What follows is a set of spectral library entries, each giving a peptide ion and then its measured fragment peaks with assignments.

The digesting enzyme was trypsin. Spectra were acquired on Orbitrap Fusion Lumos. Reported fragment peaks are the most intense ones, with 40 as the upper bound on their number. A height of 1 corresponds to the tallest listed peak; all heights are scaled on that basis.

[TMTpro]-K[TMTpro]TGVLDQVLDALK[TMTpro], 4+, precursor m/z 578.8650
226.821   0.13
229.118   0.07 "internal LD"
230.169   0.02
242.150   0.02
244.092   0.03 "internal DQ"
300.154   0.03 "internal LDA"
369.261   0.03 "b(1)^2"
387.737   0.04
419.786   0.03 "b(2)^2"
448.296   0.13 "b(3)^2"
450.315   0.03
451.320   0.53 "y(1)"
483.833   0.10
497.328   0.05
497.830   0.53 "b(4)^2"
540.375   0.03
553.872   0.03
554.372   0.30 "b(5)^2"
562.315   0.05
562.883   0.02
564.403   0.21 "y(2)"
611.383   0.06
611.885   0.63 "b(6)^2"
620.399   0.11
635.440   0.14 "y(3)"
661.917   0.16
675.407   0.18
675.914   1.00 "b(7)^2"
711.451   0.05
716.935   0.03 "b(8)-17^2"
724.949   0.03
725.449   0.26 "b(8)^2"
750.466   0.17 "y(4)"
773.469   0.04
774.467   0.12
801.407   0.03
839.503   0.09 "b(10)^2"
863.551   0.06 "y(5)"
887.548   0.03
1189.686   0.02
Assignment confidence: very strong, 99%

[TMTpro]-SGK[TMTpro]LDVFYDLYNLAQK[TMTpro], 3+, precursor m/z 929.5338
226.813   0.79
226.829   1.00
230.170   0.18
287.256   0.08
305.215   0.11 "whole tag"
312.784   0.09
329.983   0.10
388.289   0.17
442.293   0.09
451.319   0.49 "y(1)"
489.333   0.10
555.344   0.62 "b(5)^2"
579.380   0.22 "y(2)"
584.047   0.09
592.947   0.09
604.878   0.27 "b(6)^2"
650.415   0.50 "y(3)"
659.118   0.09
678.415   0.28 "b(7)^2"
745.445   0.19
763.494   0.19 "y(4)"
817.460   0.63 "b(9)^2"
817.959   0.75 "b(9)^2 M+1"
873.998   0.24 "b(10)^2"
877.543   0.22 "y(5)"
879.969   0.11
955.537   0.12 "b(11)^2"
1013.057   0.13
1104.601   0.13 "b(14)^2"
1155.774   0.16
1313.733   0.17
1316.738   0.18
1476.675   0.09
1478.745   0.10
1634.948   0.12
2375.171   0.11
Assignment confidence: very strong, 99%